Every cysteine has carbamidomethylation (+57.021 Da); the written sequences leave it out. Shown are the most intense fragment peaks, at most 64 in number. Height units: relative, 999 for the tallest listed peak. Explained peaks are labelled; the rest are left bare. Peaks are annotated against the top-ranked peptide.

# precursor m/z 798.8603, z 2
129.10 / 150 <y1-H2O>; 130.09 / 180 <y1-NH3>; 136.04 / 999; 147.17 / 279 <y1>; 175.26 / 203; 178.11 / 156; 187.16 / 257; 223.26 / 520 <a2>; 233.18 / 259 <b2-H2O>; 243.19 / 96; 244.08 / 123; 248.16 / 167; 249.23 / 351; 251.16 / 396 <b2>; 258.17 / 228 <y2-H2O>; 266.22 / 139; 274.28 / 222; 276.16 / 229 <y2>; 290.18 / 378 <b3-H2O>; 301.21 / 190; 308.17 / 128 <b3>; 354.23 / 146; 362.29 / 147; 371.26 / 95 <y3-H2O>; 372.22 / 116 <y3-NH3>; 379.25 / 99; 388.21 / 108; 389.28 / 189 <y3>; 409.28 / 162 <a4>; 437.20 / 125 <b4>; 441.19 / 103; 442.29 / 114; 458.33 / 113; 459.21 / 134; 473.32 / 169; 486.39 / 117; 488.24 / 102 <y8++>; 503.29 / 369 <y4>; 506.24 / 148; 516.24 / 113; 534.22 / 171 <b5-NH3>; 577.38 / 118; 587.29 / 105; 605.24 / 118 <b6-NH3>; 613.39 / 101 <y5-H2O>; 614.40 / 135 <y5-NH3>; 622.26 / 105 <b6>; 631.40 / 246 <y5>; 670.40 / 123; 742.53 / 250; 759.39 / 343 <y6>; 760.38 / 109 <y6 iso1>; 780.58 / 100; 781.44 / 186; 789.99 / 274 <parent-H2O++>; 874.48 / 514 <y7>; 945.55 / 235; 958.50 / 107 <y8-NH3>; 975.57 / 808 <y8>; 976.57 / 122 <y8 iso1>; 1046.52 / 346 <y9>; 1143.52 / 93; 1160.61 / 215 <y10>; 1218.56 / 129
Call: YSGENATDQQNLEK
How sure: 99%
Not ruled out: none in contention
PTMs: none | Mass error: -0.2 ppm | Matched intensity: 57% | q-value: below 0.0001 | Stretches of unproven order: Y1-S2

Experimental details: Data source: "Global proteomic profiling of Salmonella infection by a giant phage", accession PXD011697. The sample analysed here came from Salmonella phage SPN3US. Cells pelleted, boiled in SDS buffer, separated on 12% SDS-PAGE, each lane cut into six slices, reduced (TCEP), alkylated (iodoacetamide), trypsin digested in gel; HPLC-ESI-MS/MS on Orbitrap Fusion Lumos. Sample conditions: material: cells; medium: M9CA medium with glucose. Enzyme used for proteolysis: trypsin. For these measurements the instrument was Orbitrap Fusion Lumos. The fragment scans are low resolution (about ±0.5 m/z).